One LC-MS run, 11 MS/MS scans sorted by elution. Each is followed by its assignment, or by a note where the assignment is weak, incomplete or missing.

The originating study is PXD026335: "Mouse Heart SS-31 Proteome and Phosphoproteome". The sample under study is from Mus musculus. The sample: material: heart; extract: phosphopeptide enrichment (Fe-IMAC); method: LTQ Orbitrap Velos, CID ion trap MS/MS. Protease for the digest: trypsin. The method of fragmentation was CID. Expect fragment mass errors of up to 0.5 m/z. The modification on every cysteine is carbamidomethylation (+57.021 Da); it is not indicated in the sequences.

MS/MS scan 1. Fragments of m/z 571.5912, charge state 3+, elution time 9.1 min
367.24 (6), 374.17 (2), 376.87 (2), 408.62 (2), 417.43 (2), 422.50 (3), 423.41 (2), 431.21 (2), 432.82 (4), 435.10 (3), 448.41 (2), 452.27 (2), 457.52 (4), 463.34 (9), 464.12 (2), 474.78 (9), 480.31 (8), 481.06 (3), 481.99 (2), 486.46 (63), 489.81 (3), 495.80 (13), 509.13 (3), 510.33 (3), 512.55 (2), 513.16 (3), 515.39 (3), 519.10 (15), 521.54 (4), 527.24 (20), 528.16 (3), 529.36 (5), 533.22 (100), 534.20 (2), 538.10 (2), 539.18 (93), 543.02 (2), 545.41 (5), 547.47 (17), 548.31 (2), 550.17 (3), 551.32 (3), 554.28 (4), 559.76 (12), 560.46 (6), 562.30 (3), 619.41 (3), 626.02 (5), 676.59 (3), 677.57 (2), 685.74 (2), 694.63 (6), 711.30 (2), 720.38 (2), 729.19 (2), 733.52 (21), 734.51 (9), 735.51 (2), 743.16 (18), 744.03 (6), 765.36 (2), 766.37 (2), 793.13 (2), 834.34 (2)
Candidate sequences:
1) AS(ph)SHSSQSQGGGSVTKK (prob. 45%)
2) ASS(ph)HSSQSQGGGSVTKK (prob. 45%)
The peaks do not settle the modification site.
From protein: Prelamin-A/C (Lmna, P48678) | Location: 402-418
Explained peaks (best match):
- y5, 562.30
- y6, 619.41
- y8, 733.52
- y10^2+, 474.78
- b5, 550.17
- b10^2+, 519.10
- b11^2+, 547.47
- y15-18^3+, 486.46
- b12-98^2+, 527.24
- y14^3+ or b4, 463.34
- prec-98^3+, 539.18
- y8 13C, 734.51

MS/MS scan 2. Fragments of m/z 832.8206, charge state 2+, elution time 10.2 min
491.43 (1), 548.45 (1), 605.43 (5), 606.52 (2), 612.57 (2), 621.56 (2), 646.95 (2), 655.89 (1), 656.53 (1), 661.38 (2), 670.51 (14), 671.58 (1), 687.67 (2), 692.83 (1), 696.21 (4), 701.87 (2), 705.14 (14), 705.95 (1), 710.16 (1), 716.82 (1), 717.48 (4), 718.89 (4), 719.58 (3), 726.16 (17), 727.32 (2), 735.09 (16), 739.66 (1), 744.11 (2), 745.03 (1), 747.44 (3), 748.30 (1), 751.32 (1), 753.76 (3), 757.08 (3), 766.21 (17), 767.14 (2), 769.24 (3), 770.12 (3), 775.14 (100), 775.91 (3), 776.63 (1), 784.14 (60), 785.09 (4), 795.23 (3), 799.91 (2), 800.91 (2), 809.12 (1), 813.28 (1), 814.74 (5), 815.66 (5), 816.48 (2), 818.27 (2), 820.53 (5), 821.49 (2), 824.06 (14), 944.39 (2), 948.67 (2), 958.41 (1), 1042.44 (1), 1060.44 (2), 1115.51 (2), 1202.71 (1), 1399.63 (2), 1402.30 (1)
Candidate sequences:
1) ASSHS(ph)S(ph)QSQGGGSVTK (prob. 55%)
2) ASS(ph)HSS(ph)QSQGGGSVTK (prob. 30%)
3) ASS(ph)HS(ph)SQSQGGGSVTK (prob. 5%)
The peaks do not settle the modification site.
From protein: Prelamin-A/C (Lmna, P48678) | Location: 402-417
Explained peaks (best match):
- y7, 605.43
- y9, 820.53
- y14^2+, 753.76
- b6, 717.48
- b9, 1060.44
- y13-98^2+, 661.38
- y14-98^2+, 705.14
- b7-98, 747.44
- prec-98^2+, 784.14
- prec-18^2+, 824.06
- y7 13C, 606.52
- b7-98 13C, 748.30
- y9 13C, 821.49

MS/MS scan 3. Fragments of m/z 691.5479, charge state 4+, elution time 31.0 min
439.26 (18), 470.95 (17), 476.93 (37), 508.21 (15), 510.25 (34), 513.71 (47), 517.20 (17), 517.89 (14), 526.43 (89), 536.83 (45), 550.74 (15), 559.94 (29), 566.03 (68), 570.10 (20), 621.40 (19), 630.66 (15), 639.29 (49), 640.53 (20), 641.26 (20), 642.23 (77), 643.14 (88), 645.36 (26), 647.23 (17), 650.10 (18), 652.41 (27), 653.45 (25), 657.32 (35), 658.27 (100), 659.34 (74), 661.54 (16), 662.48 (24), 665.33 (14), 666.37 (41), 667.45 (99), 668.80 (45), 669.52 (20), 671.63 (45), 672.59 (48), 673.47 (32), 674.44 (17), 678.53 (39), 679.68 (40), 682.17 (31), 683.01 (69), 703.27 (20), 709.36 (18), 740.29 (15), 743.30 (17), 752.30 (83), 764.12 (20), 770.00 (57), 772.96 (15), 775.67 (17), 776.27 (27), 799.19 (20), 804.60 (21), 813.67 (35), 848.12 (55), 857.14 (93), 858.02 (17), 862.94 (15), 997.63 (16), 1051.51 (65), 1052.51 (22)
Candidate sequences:
1) APHSPESPGHSDNPQSSPDSLEAS(ph)PR (prob. 90%)
Molecular formula: C110H168N35O47P | Intensity explained: 28% | Bond coverage: 8 of 25 | From protein: PGC-1 and ERR-induced regulator in muscle protein 1 (Perm1, Q149B8) | Location: 153-178
Explained peaks:
- y3, 439.26
- y4, 510.25
- y5, 639.29
- y6, 752.30
- y9, 1051.51
- b13^2+, 657.32
- b15^2+, 770.00
- b16^2+, 813.67
- b17^2+, 857.14
- b20^3+, 671.63
- b10 or b20-18^2+, 997.63
- prec-98^4+, 667.45
- y9 13C, 1052.51

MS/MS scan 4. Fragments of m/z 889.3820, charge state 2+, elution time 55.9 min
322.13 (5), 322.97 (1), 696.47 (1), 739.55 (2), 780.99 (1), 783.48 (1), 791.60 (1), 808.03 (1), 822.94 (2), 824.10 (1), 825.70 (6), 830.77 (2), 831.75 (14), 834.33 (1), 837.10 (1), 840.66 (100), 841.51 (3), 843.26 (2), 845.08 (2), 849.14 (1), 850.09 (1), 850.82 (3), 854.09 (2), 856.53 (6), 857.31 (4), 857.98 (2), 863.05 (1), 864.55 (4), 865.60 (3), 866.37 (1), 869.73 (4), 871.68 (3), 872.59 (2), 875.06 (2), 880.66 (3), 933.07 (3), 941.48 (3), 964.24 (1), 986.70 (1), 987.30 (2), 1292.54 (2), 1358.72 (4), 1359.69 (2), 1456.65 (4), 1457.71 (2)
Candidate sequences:
1) SLERPSS(ph)SASMAGDFR (prob. 50%)
2) SLERPS(ph)SSASMAGDFR (prob. 30%)
3) none of these (prob. 20%)
The peaks do not settle the modification site.
Explained peaks (best match):
- y2, 322.13
- y9, 941.48
- y12, 1292.54
- b14, 1456.65
- b7-98, 739.55
- b14-98, 1358.72
- prec-98^2+, 840.66
- b14-98 13C, 1359.69
- b14 13C, 1457.71

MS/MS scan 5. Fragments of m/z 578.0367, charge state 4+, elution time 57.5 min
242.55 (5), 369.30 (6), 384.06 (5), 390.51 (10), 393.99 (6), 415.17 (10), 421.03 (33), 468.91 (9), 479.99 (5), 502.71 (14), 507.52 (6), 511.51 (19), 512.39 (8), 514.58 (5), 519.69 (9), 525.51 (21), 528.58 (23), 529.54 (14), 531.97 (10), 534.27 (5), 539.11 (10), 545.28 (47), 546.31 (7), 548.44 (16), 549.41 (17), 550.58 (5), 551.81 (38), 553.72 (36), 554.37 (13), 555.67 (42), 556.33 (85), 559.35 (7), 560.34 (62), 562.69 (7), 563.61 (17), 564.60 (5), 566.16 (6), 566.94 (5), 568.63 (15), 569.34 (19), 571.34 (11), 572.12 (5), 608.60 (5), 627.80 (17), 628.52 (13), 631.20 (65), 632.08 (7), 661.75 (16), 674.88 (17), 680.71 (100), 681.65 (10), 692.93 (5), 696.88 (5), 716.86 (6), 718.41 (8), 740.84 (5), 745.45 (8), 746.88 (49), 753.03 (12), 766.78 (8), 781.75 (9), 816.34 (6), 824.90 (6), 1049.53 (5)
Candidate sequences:
1) HRS(ph)SISGPFPPSSSLHSVPPR (prob. 30%)
2) HRSSIS(ph)GPFPPSSSLHSVPPR (prob. 25%)
3) HRSS(ph)ISGPFPPSSSLHSVPPR (prob. 20%)
4) none of these (prob. 25%)
The peaks do not settle the modification site.
Explained peaks (best match):
- y3, 369.30
- y5, 555.67
- y10^2+, 534.27
- y12^2+, 631.20
- y15^2+, 781.75
- b4, 548.44
- b9, 1049.53
- y16-18^2+, 816.34
- b5-98, 563.61
- y14^3+ or b14^3+, 502.71
- b14^2+ or y14^2+, 753.03
- prec-98^4+, 553.72
- b5-98 13C, 564.60

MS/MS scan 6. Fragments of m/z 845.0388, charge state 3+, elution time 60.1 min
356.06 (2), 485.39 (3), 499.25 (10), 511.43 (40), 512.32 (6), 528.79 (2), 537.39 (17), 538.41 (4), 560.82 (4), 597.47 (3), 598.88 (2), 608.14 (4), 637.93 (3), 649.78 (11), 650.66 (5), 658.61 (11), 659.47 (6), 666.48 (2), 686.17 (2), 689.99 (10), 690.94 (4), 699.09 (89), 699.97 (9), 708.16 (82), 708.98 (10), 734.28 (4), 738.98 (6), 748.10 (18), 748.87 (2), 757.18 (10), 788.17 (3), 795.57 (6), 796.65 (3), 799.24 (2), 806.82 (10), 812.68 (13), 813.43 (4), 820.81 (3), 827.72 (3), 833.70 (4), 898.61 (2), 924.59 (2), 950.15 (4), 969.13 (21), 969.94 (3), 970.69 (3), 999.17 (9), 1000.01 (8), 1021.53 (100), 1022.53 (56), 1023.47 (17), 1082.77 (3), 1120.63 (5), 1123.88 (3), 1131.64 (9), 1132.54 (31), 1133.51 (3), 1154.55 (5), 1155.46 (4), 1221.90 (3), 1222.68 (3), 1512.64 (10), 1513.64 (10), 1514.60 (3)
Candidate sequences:
1) RS(ph)DSAPPS(ph)PVSATVPEEEPPAPR (prob. 55%)
2) RSDS(ph)APPS(ph)PVSATVPEEEPPAPR (prob. 35%)
The peaks do not settle the modification site.
From protein: Junctophilin-2 (Jph2, Q9ET78) | Location: 590-612
Explained peaks (best match):
- y5, 537.39
- y6, 666.48
- y7, 795.57
- y8, 924.59
- y9, 1021.53
- y9^2+, 511.43
- y10, 1120.63
- y10^2+, 560.82
- y18^2+, 969.13
- b10, 1154.55
- b14, 1512.64
- b14^2+, 757.18
- b21^2+, 1131.64
- b5-98, 499.25
- b12-98^2+, 608.14
- b13-98^2+, 658.61
- b14-98^2+, 708.16
- b14-18^2+, 748.10
- b16-98^2+, 820.81
- b18-98^2+, 950.15
- b21-98^2+, 1082.77
- b18^2+ or y20-98^2+, 999.17
- prec-98^3+, 812.68
- y5 13C, 538.41
- y7 13C, 796.65
- y9 13C, 1022.53
- b10 13C, 1155.46
- b14 13C, 1513.64

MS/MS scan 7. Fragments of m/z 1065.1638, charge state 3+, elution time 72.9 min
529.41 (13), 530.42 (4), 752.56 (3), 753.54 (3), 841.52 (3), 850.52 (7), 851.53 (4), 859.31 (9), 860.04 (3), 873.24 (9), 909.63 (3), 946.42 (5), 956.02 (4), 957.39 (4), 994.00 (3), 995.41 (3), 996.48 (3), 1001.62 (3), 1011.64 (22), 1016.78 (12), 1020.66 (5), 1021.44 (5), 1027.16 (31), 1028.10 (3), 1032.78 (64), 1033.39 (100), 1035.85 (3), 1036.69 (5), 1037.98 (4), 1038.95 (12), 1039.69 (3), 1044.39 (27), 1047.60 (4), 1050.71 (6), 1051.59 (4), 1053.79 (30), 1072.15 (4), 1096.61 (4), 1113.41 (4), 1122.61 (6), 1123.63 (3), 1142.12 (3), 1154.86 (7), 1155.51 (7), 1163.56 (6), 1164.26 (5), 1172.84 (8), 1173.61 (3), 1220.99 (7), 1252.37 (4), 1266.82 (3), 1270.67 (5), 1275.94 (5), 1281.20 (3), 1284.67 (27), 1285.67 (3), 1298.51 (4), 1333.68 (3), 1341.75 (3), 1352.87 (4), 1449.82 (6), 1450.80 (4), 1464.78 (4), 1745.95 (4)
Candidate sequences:
1) (pyro)-QVM(ox)GPSGPGFHGNVVSGHPASAATTPGS(ph)PSLGR (prob. 80%)
2) none of these (prob. 20%)
Explained peaks:
- y5, 529.41
- y8, 850.52
- y14, 1352.87
- y15, 1449.82
- y22^2+, 1050.71
- b18^2+, 873.24
- b25^2+, 1172.84
- y8-98, 752.56
- y12-98, 1096.61
- b22-18^2+, 1027.16
- prec-98^3+, 1032.78
- y5 13C, 530.42
- y8 13C, 851.53
- y15 13C, 1450.80

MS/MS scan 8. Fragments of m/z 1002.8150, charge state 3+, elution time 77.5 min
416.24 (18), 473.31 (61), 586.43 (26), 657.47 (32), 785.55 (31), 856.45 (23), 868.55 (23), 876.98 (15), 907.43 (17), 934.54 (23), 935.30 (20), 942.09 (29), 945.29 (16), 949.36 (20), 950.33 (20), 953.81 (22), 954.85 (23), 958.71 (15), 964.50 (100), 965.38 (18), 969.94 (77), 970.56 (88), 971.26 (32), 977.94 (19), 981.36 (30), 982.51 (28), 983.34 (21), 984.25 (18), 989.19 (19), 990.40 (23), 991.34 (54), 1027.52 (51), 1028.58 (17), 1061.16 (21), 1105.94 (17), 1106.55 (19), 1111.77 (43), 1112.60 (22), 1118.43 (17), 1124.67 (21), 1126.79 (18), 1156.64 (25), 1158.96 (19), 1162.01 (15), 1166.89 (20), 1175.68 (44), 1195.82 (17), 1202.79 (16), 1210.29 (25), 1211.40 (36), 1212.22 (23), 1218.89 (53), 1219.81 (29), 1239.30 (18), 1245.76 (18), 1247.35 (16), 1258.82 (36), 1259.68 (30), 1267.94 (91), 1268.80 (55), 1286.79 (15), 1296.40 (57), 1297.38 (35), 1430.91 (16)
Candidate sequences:
1) KSAEPLANTVLAS(ph)ETEEEGNAQALGPTAK (prob. 60%)
2) KSAEPLANTVLASET(ph)EEEGNAQALGPTAK (prob. 25%)
3) KS(ph)AEPLANTVLASETEEEGNAQALGPTAK (prob. 10%)
The peaks do not settle the modification site.
From protein: Treacle protein (Tcof1, O08784) | Location: 157-185
Explained peaks (best match):
- y5, 473.31
- y6, 586.43
- y7, 657.47
- y8, 785.55
- y9, 856.45
- y11, 1027.52
- y12, 1156.64
- y18^2+, 942.09
- b11, 1124.67
- b12, 1195.82
- b18^2+, 990.40
- b21^2+, 1111.77
- b22^2+, 1175.68
- b23^2+, 1211.40
- b24^2+, 1267.94
- b17-98^2+, 876.98
- b22-98^2+, 1126.79
- b23-98^2+, 1162.01
- b24-98^2+, 1218.89
- b24-18^2+, 1258.82
- b4 or y4, 416.24
- b25-98^2+ or y25-98^2+, 1247.35
- y25^2+ or b25^2+, 1296.40
- b28^2+ or y28-18^2+, 1430.91
- y11 13C, 1028.58

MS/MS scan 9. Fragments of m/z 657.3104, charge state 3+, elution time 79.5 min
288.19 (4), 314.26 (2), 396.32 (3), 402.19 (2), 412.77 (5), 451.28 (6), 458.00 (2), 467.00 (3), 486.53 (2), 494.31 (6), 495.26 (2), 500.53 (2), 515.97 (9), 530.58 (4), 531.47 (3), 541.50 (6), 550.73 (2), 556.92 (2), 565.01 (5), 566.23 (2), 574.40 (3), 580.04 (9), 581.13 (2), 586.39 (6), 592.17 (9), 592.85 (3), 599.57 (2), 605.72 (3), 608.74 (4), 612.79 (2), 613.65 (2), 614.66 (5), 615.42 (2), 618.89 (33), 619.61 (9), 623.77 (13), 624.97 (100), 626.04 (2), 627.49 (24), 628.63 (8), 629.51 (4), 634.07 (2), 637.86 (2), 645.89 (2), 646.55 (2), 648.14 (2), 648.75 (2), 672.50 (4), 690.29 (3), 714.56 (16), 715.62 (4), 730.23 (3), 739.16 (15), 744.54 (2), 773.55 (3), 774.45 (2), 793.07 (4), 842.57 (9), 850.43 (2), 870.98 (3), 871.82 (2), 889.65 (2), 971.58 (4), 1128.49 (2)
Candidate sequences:
1) LGS(ph)RPS(ph)IQEQSPLELR (prob. 99%)
Molecular formula: C77H134N24O32P2 | Intensity explained: 65% | Bond coverage: 6 of 15 | From protein: Xin actin-binding repeat-containing protein 1 (Xirp1, O70373) | Location: 203-218
Explained peaks:
- y2, 288.19
- y5, 627.49
- y6, 714.56
- y7, 842.57
- y8, 971.58
- y8^2+, 486.53
- y12^2+, 739.16
- b4, 494.31
- b9, 1128.49
- b9^2+, 565.01
- b4-98, 396.32
- b5-17, 574.40
- b7-98, 773.55
- b8-98^2+, 451.28
- b9-98^2+, 515.97
- b10-98^2+, 580.04
- b11-98^2+, 623.77
- b14-98^2+, 793.07
- y15^3+ or b10-18^2+, 619.61
- prec-98^3+, 624.97
- b4 13C, 495.26
- y5 13C, 628.63
- y6 13C, 715.62
- b7-98 13C, 774.45

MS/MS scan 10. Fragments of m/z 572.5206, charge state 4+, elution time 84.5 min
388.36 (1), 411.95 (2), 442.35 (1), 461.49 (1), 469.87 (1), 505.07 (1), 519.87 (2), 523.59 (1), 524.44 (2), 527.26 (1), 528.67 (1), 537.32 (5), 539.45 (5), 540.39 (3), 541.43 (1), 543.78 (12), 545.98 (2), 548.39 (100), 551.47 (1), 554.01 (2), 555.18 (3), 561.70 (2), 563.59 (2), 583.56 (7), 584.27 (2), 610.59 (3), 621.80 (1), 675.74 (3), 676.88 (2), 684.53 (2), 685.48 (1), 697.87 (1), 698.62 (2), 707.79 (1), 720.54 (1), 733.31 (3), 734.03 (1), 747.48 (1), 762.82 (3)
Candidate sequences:
1) RTSDS(ph)HEDAGTLDFSSLLKK (prob. 40%)
2) RTS(ph)DSHEDAGTLDFSSLLKK (prob. 35%)
3) RT(ph)SDSHEDAGTLDFSSLLKK (prob. 15%)
The peaks do not settle the modification site.
From protein: Myosin-binding protein C, cardiac-type (Mybpc3, Q3UIK0) | Location: 288-307
Explained peaks (best match):
- b13^2+, 733.31
- prec-98^4+, 548.39

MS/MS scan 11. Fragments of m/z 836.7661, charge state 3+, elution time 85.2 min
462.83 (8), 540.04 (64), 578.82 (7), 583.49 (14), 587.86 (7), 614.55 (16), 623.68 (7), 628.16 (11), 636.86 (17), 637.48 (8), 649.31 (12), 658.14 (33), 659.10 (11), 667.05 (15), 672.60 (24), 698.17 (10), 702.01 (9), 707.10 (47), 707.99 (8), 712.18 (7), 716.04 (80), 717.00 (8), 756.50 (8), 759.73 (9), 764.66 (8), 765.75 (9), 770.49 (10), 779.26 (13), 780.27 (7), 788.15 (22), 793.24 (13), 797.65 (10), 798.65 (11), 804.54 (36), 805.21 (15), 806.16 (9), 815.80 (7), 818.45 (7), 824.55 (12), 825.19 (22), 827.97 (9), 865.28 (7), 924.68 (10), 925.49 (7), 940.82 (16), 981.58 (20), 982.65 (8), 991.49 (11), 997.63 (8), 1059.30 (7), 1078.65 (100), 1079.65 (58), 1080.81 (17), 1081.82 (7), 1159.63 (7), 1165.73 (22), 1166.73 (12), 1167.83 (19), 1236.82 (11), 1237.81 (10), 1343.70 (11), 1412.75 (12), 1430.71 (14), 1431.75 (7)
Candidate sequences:
1) GSGRSS(ph)PAPNPALASPGPAQLQLVR (prob. 65%)
2) GSGRS(ph)SPAPNPALASPGPAQLQLVR (prob. 15%)
3) GS(ph)GRSSPAPNPALASPGPAQLQLVR (prob. 15%)
The peaks do not settle the modification site.
From protein: KN motif and ankyrin repeat domain-containing protein 3 (Kank3, Q9Z1P7) | Location: 162-186
Explained peaks (best match):
- y6, 756.50
- y8, 924.68
- y8^2+, 462.83
- y9, 981.58
- y10, 1078.65
- y10^2+, 540.04
- y11, 1165.73
- y11^2+, 583.49
- y12, 1236.82
- y15^2+, 759.73
- y17^2+, 865.28
- b10, 991.49
- b12, 1159.63
- b13^2+, 636.86
- b14, 1343.70
- b14^2+, 672.60
- b15, 1430.71
- b15^2+, 716.04
- b16^2+, 764.66
- b17^2+, 793.24
- b21^2+, 997.63
- b24^2+, 1167.83
- b9-98, 779.26
- b13-98^2+, 587.86
- b14-98^2+, 623.68
- b15-18^2+, 707.10
- b19-98^2+, 827.97
- b20^2+ or y19-17^2+, 940.82
- prec-98^3+, 804.54
- y8 13C, 925.49
- y9 13C, 982.65
- y10 13C, 1079.65
- y11 13C, 1166.73
- y12 13C, 1237.81
- b15 13C, 1431.75